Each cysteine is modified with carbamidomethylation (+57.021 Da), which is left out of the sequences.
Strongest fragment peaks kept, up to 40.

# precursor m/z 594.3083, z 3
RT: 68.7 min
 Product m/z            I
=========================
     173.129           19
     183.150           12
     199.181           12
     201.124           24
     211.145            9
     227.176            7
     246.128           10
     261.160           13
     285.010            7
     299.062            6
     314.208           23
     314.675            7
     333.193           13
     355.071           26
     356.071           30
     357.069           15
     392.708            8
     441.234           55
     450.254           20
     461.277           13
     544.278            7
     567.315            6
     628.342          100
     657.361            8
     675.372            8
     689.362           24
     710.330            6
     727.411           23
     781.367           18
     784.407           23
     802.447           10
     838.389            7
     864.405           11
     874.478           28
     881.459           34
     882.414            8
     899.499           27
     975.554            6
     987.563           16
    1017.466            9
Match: CLIHEGATPINLEWK
Conf.: high
Could also be: none
Formula: C80H125N21O23S | Cleavages seen: 6 of 14 | Residues whose order the peaks leave open: C1-G6, N11-E13, W14-K15
Labelled peaks: 246.128 [a2], 333.193 [y2], 450.254 [y7++], 567.315 [int PINLE], 689.362 [y5], 710.330 [b6], 781.367 [b7], 802.447 [y6], 864.405 [b8-H2O], 882.414 [b8], 899.499 [y7]
Further peaks fit a co-eluting peptide: SILFVPTSAPR (2+, m/z 594.34): 201.124 [b2], 314.208 [b3], 461.277 [b4], 628.342 [y6], 727.411 [y7], 874.478 [y8], 987.563 [y9]

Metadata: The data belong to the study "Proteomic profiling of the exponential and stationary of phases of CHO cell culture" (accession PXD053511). This one is from Cricetulus griseus. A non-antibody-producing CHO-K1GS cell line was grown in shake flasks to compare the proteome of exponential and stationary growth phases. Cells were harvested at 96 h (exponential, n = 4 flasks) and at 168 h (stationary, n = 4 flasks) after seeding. Recorded for this sample: strain: CHO-K1GS (non-antibody producing); material: cell pellet; medium: CD FortiCHO with 4 mM L-glutamine; treatment: cycloheximide before harvest; dose: 100 µg/ml for 5 min; time: 96 h (exponential phase). The peptides result from digestion with trypsin. For these measurements the instrument was Orbitrap Eclipse and fragmentation was done by HCD.